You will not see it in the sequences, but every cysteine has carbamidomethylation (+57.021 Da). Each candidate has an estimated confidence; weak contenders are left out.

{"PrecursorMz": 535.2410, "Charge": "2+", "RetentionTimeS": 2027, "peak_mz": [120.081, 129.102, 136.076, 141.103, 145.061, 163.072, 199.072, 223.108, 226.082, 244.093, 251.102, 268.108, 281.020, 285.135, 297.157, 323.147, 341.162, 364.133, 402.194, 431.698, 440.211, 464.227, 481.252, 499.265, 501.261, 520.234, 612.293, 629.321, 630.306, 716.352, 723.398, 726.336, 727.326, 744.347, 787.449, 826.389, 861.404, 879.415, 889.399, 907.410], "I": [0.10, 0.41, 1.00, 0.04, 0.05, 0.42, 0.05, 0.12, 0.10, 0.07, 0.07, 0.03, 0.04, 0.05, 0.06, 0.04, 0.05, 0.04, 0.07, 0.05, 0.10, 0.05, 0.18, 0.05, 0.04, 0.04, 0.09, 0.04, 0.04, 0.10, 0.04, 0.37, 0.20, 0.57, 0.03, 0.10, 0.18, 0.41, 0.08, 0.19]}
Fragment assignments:
  136.076 imm(Y)
  145.061 y2-H2O
  163.072 y2
  223.108 YS-CO internal
  226.082 b2-H2O
  244.093 b2
  251.102 YS internal
  402.194 RMN internal
  481.252 b4-H2O
  499.265 b4
  501.261 NVRM internal
  612.293 b5-H2O
  630.306 b5
  716.352 a6
  726.336 b6-H2O
  727.326 y6
  744.347 b6
  826.389 y7
  879.415 a7
  889.399 b7-H2O
  907.410 b7
Putative IDs:
1. ENVRMNYSG 0.99
Modified residues: none; Explained intensity: 75%; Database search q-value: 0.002; Measured neutral mass: 1068.467 Da

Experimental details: Digest: Asp-N. Spectra from Orbitrap Exploris 480, fragmentation method HCD.